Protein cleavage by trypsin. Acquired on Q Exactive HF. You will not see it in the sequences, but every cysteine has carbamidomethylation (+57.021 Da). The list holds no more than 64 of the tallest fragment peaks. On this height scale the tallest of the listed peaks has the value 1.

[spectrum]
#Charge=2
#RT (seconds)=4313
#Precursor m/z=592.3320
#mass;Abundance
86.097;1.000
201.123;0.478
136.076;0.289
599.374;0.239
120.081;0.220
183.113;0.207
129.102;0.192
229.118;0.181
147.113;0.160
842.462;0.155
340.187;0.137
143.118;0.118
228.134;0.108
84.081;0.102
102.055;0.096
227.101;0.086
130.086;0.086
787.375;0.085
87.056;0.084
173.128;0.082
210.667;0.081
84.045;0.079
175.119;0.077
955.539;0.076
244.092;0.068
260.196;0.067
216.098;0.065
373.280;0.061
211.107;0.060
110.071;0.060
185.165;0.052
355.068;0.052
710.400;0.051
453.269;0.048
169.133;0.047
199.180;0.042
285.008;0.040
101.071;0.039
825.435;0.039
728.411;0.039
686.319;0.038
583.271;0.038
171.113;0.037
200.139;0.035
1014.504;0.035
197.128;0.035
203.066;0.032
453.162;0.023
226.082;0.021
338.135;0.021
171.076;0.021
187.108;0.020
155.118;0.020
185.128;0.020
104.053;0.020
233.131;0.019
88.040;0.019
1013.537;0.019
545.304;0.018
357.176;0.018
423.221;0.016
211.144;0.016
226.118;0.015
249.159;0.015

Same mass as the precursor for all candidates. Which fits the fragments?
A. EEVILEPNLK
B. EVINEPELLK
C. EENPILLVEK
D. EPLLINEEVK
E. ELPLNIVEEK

B, which is EVINEPELLK. Matched b and y ion counts: 2 for A, 8 for B, 2 for C, 4 for D and 3 for E.

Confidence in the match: 99%
Identified fragments: [(86.097, "L/I immonium"), (201.123, "a2"), (599.374, "y5"), (129.102, "y1-H2O"), (229.118, "b2"), (147.113, "y1"), (842.462, "y7"), (340.187, "internal PEL"), (228.134, "internal IN"), (84.081, "K-NH3 immonium"), (102.055, "a1"), (227.101, "internal EP"), (130.086, "y1-NH3"), (87.056, "N immonium"), (84.045, "E-H2O immonium"), (955.539, "y8"), (244.092, "internal NE"), (260.196, "y2"), (216.098, "internal NE-CO"), (373.280, "y3"), (211.107, "b2-H2O"), (710.400, "y6-H2O"), (453.269, "internal PELL"), (825.435, "y7-NH3"), (728.411, "y6"), (200.139, "internal IN-CO"), (226.082, "internal NE-H2O"), (357.176, "internal INE")]